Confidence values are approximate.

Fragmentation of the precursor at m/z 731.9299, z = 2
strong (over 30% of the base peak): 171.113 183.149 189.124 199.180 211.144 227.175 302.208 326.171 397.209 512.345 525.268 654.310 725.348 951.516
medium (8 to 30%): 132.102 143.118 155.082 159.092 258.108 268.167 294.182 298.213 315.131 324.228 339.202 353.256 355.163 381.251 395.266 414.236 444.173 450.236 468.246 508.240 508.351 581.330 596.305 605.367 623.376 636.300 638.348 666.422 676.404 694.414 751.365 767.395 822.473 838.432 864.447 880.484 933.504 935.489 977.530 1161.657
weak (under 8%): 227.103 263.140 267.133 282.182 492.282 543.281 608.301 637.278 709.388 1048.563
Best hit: LLAPIDAQEPILGL 99%
Monoisotopic mass: 1461.8443 Da; Mass error: +0.7 ppm; Matched intensity: 63%; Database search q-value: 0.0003; Organism: Caenorhabditis elegans; Observed mass: 1461.845 Da; Residues whose order the peaks leave open: none
Peak identities:
ion	m/z
y1 +L	132.10
y2 +G	189.12
y3 +L	302.21
y5 +PI	512.35
b2 +LL	227.18
b3 +A	298.21
b4 +P	395.27
b5 +I	508.35
b6 +D	623.38
b7 +A	694.41
b8 +Q	822.47
b9 +E	951.52
b10 +P	1048.56
b11 +I	1161.66
y2-H2O	171.11
b6-H2O	605.37
b7-H2O	676.40
b9-H2O	933.50
a2	199.18
a7	666.42
internal-LAP	282.18
internal-DAQ	315.13
internal-PIL	324.23
internal-PID	326.17
internal-QEP	355.16
internal-PILG	381.25
internal-APID	397.21
internal-DAQE	444.17
internal-QEPI	468.25
internal-PIDAQ	525.27
internal-PIDAQE	654.31

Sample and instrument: The origin of the sample is Caenorhabditis elegans. The sample: strain: syp-4::ha(ie29); gfp::cosa-1(meIs8); genotype: HA-tagged SYP-4, GFP-tagged COSA-1; material: meiotic nuclei from germline; time: young adult (48 hours after L1); medium: peptone-enriched nematode growth medium with E. coli OP50; treatment: bait: anti-HA antibody (SYP-4::HA); extract: anti-HA immunoprecipitation, in-gel digestion. Digestion was done with chymotrypsin.